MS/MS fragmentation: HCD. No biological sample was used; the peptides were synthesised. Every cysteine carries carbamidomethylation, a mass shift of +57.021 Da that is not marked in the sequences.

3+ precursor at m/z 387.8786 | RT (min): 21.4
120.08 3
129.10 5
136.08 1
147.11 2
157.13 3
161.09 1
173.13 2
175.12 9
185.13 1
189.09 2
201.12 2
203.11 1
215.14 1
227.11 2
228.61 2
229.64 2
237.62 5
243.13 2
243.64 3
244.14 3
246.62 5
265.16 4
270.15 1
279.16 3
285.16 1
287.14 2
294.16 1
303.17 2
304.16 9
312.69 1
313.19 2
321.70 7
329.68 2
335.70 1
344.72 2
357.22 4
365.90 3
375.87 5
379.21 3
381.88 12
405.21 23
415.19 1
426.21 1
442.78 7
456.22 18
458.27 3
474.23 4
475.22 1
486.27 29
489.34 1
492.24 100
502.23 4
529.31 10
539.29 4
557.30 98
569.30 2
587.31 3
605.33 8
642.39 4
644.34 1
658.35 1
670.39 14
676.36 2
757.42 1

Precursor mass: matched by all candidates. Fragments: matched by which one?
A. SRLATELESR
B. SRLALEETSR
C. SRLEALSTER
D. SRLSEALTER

Answer: C, SRLEALSTER. Number of matched b and y ions: 7 for A, 7 for B, 19 for C and 9 for D.

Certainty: 99%
Peak identities:
175.12,y1
304.16,y2
405.21,y3
203.11,y3^2
492.24,y4
246.62,y4^2
605.33,y5
303.17,y5^2
676.36,y6
244.14,b2
357.22,b3
486.27,b4
243.64,b4^2
557.30,b5
279.16,b5^2
670.39,b6
335.70,b6^2
757.42,b7
379.21,b7^2
287.14,y2-NH3
474.23,y4-H2O
475.22,y4-NH3
237.62,y4-H2O^2
587.31,y5-H2O
294.16,y5-H2O^2
658.35,y6-H2O
329.68,y6-H2O^2
227.11,b2-NH3
539.29,b5-H2O
270.15,b5-H2O^2
458.27,a4
529.31,a5
642.39,a6
381.88,precursor-H2O^3
157.13,int AL-CO
161.09,int ST-CO
173.13,int LS-CO
185.13,int AL
189.09,int ST
201.12,int LS
215.14,int LE-CO
243.13,int LE